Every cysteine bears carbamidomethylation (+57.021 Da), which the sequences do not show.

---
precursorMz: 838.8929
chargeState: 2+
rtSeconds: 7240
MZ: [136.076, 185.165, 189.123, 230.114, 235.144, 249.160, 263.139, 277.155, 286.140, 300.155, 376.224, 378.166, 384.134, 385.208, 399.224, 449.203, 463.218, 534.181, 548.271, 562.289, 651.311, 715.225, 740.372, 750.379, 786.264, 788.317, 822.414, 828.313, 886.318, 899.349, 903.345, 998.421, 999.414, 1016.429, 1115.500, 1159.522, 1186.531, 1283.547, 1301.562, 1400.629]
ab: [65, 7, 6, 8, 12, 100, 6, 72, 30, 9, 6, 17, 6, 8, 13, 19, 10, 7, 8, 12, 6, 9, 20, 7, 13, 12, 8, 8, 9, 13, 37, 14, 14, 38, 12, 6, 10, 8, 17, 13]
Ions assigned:
- 189.123: y2 +AV
- 788.317: y7
- 903.345: y8 +N(deam)
- 1016.429: y9 +I
- 1115.500: y10 +V
- 1186.531: y11 +A
- 1301.562: y12 +D
- 1400.629: y13 +V
- 277.155: b2 +IY
- 376.224: b3 +V
- 562.289: b5 +DA
- 286.140: y3-NH3
- 886.318: y8-NH3
- 1283.547: y12-H2O
- 249.160: a2
- 235.144: int YV-CO
- 263.139: int YV
- 378.166: int YVD
- 384.134: int N(deam)HM
- 385.208: int VDAV
- 399.224: int DAVI
- 449.203: int YVDA
- 136.076: Imm-Y
Best hit: IYVDAVIN(deam)HMCGNAV 90% / IYVDAVINHMCGN(deam)AV 5%
Too few site-determining ions to place the modification firmly.
Chemical formula: C72H113N19O23S2
Theoretical neutral mass: 1675.7698 Da
Mass error: +0.9 ppm
Matched intensity: 76%
Bond coverage: 8 of 14
Measured neutral mass: 1675.771 Da
Stretches of unproven order: I1-Y2, H9-N13, A14-V15

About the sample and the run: Species: Homo sapiens. The sample: material: stimulated saliva; extract: LysC and trypsin digest; method: nano-LC C18 reversed phase, Q Exactive HF, top12 DDA HCD. Fragmentation mode: HCD.